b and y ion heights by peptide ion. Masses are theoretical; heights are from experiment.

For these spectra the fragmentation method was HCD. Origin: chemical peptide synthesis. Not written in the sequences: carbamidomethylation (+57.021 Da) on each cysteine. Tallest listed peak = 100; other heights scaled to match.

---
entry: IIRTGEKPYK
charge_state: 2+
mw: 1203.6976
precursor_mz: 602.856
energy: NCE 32
mz_array: [147.113,227.175,310.176,383.277,399.745,407.229,448.272,489.772,529.803,535.324,541.346,546.314,670.388,721.388,798.483,822.436,895.536,978.537,1058.599]
intensity_array: [22,5,13,10,3,58,25,4,33,17,4,4,34,2,100,5,2,4,20]
ion: ["y1","b2","y2","b3","b7²⁺","y3","b8²⁺","y8²⁺","b9²⁺","y4","b5","y9²⁺","b6","y6","b7","y7","b8","y8","b9"]

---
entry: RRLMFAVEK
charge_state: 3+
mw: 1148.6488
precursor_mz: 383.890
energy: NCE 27
mz_array: [147.113,276.155,279.171,352.705,375.224,388.223,437.758,446.261,502.279,593.329,775.440,874.508]
intensity_array: [25,4,1,3,3,38,47,4,100,4,6,1]
ion: ["y1","y2","b4²⁺","b5²⁺","y3","b6²⁺","b7²⁺","y4","b8²⁺","y5","b6","b7"]

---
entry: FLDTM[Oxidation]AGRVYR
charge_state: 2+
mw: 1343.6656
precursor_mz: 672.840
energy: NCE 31
mz_array: [175.119,261.160,325.690,361.209,376.187,437.251,477.234,485.250,542.764,599.306,721.410,908.429,1170.561]
intensity_array: [53,23,2,4,15,8,3,100,10,4,4,2,9]
ion: ["y1","b2","y5²⁺","y6²⁺","b3","y3","b4","y8²⁺","y9²⁺","y10²⁺","y6","b8","b10"]

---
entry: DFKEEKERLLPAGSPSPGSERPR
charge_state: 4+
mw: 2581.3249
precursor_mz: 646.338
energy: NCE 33
mz_array: [175.119,214.640,263.103,272.172,328.174,376.191,391.198,399.714,428.273,432.221,443.230,491.757,520.240,531.764,535.273,559.645,563.784,588.306,599.302,602.659,644.347,644.848,645.357,647.002,647.829,688.371,693.375,701.369,704.371,728.893,731.385,757.404,760.913,774.084,798.422,800.920,885.454,903.484,982.506,1288.690]
intensity_array: [16,6,2,6,1,2,8,17,2,18,2,18,7,7,5,6,18,8,19,7,2,27,35,8,100,37,3,4,6,1,85,4,3,28,9,5,3,5,3,2]
ion: ["y1","y3²⁺","b2","y2","y9³⁺","y11³⁺","b3","y7²⁺","y3","y13³⁺","y8²⁺","y9²⁺","b4","b8²⁺","y10²⁺","y16³⁺","y11²⁺","b9²⁺","y12²⁺","y17³⁺","y5","b10²⁺","y18³⁺","b18³⁺","y13²⁺","y19³⁺","b11²⁺","y6","y14²⁺","b12²⁺","y20³⁺","b13²⁺","y15²⁺","y21³⁺","y7","b14²⁺","y8","y17²⁺","y9","b10"]

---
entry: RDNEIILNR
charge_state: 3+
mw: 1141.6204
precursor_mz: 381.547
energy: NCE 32
mz_array: [175.119,272.135,289.162,386.178,402.246,515.221,515.330,628.305,628.414,741.389]
intensity_array: [43,20,16,36,59,100,79,21,5,2]
ion: ["y1","b2","y2","b3","y3","b4","y4","b5","y5","b6"]

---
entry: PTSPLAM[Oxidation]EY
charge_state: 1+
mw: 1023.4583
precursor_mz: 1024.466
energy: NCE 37
mz_array: [182.081,199.108,286.140,311.124,383.193,458.159,496.277,529.196,567.314,739.333]
intensity_array: [17,45,100,26,39,58,38,14,30,35]
ion: ["y1","b2","b3","y2","b4","y3","b5","y4","b6","y6"]